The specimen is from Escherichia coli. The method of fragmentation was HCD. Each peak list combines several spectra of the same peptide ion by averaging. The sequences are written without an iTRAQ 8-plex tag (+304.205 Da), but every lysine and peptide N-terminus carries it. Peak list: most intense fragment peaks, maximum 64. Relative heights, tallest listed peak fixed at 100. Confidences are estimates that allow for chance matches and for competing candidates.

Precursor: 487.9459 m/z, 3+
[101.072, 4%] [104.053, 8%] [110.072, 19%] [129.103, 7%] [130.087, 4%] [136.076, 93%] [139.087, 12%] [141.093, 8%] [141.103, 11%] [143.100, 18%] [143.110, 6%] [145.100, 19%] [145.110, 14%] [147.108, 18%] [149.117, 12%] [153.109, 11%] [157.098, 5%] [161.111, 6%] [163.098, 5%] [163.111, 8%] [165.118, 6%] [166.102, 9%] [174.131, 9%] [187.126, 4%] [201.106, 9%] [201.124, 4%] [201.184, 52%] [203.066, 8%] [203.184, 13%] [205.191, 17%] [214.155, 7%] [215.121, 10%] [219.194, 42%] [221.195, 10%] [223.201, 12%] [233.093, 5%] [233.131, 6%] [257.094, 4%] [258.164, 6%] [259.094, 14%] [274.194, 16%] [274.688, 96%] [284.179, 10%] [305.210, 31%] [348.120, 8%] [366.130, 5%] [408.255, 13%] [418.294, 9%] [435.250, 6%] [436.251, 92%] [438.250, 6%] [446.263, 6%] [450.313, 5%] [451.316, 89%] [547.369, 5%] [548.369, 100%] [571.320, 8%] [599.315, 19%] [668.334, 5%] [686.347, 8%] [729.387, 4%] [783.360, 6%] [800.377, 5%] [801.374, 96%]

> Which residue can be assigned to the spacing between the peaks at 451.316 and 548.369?
That is a gap of 97.053, so it matches proline (P) (residue mass 97.053).

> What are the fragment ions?
y1 +K: 451.316
y2 +P: 548.369
y2(2+): 274.688
b1 +M: 436.251
b2 +Y: 599.315
b3 +S: 686.347
b4 +D: 801.374
b3-H2O: 668.334
b4-H2O: 783.360
a1: 408.255
a2: 571.320
internal SD: 203.066
internal YSD-H2O: 348.120
internal YSD: 366.130
imm. M: 104.053
imm. Y: 136.076
whole tag: 305.210

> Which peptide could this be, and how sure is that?
MYSDLPK
ID confidence: secure

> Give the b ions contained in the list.
b1, b2, b3 and b4.

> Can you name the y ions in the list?
y1 and y2.